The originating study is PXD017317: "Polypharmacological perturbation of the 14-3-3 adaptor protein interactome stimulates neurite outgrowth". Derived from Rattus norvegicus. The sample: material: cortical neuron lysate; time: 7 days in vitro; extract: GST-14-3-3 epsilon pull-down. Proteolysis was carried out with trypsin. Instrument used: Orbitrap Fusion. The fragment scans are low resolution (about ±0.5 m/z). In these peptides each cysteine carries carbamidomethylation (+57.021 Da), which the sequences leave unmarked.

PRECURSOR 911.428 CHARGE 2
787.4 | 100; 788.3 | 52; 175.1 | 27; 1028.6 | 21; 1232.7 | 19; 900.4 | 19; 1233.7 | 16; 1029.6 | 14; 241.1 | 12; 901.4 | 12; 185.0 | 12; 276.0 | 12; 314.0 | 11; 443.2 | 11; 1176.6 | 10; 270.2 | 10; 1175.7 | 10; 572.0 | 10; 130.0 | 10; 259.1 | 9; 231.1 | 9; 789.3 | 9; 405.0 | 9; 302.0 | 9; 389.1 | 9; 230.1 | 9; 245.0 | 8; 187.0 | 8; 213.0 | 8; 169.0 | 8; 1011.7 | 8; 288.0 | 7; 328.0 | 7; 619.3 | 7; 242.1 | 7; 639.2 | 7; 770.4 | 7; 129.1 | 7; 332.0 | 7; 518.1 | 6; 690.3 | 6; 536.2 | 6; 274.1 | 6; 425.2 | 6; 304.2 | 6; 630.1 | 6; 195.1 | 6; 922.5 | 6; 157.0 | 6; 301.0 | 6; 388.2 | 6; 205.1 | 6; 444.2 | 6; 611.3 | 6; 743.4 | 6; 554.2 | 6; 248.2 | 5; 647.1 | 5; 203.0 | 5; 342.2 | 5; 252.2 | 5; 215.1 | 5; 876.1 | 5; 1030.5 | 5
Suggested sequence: EESDEGFQIPATITER
Conf.: 99%
Intensity explained: 57%
Backbone bonds with an ion: 11 of 15
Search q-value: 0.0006
Protein match: Serine/threonine-protein kinase DCLK1 (Dclk1, O08875)
Protein's organism: Rattus norvegicus
Neutral mass: 1820.841 Da
Stretches of unproven order: S3-E5, A11-T12
Interpreted peaks: {"157.0": "y(1)-H2O", "175.1": "y(1)", "231.1": "a(2)", "241.1": "b(2)-H2O", "259.1": "b(2)", "304.2": "y(2)", "328.0": "b(3)-H2O", "388.2": "y(3)-NH3", "405.0": "y(3)", "443.2": "b(4)-H2O", "518.1": "y(4)", "647.1": "b(6)", "690.3": "y(6)", "770.4": "y(7)-NH3", "787.4": "y(7)", "788.3": "y(7) iso1", "900.4": "y(8)", "901.4": "y(8) iso1", "1028.6": "y(9)", "1029.6": "y(9) iso1", "1175.7": "y(10)", "1232.7": "y(11)", "1233.7": "y(11) iso1"}